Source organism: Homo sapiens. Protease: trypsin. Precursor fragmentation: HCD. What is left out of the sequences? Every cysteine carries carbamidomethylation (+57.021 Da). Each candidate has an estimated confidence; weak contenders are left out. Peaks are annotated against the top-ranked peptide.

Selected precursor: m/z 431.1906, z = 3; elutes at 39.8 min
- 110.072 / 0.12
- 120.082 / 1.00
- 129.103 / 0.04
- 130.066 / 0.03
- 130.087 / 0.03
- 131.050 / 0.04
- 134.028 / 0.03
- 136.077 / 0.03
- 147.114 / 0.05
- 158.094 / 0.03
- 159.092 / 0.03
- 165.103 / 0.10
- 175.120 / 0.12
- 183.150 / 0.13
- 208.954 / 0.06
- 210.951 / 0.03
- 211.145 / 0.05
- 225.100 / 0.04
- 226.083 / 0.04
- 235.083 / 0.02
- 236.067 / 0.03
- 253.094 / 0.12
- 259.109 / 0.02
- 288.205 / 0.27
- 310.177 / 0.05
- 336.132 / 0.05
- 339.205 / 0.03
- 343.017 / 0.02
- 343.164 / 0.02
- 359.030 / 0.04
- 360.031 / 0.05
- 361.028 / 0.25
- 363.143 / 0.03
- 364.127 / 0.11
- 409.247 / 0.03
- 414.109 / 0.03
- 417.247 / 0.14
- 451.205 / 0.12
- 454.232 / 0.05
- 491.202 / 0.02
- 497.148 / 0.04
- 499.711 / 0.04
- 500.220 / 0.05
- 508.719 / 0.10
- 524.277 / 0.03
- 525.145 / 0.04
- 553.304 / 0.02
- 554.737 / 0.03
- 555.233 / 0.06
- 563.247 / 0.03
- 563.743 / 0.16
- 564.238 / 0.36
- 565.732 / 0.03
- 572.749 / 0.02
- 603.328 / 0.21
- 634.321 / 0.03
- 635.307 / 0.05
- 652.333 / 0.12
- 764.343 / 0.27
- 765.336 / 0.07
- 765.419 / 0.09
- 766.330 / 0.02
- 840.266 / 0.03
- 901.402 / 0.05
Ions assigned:
| m/z | ion |
|---|---|
| 120.082 | immonium F |
| 564.238 | y(8)-NH3²⁺ |
| 288.205 | y(2) |
| 603.328 | y(4) |
| 563.743 | y(8)-H2O²⁺ |
| 417.247 | y(3) |
| 175.120 | y(1) |
| 253.094 | internal-DH |
| 110.072 | immonium H |
| 225.100 | internal-DH-CO |
| 499.711 | y(7)-NH3²⁺ |
| 159.092 | immonium W |
| 158.094 | y(1)-NH3 |
| 259.109 | b(2)-H2O |
| 572.749 | y(8)²⁺ |
Peptide: FQ[Deamidated]DHCWELR
Chance of being right: 99%
PTMs: deamidation on Q2; Calculated monoisotopic mass: 1290.5452 Da; Share of listed intensity explained: 50%; Backbone bonds with an ion: 5 of 8; Protein match: ADP-ribosylation factor-like protein 11 (ARL11, Q969Q4); Protein positions: 144-152; Taxon: Homo sapiens; Precursor neutral mass: 1290.550 Da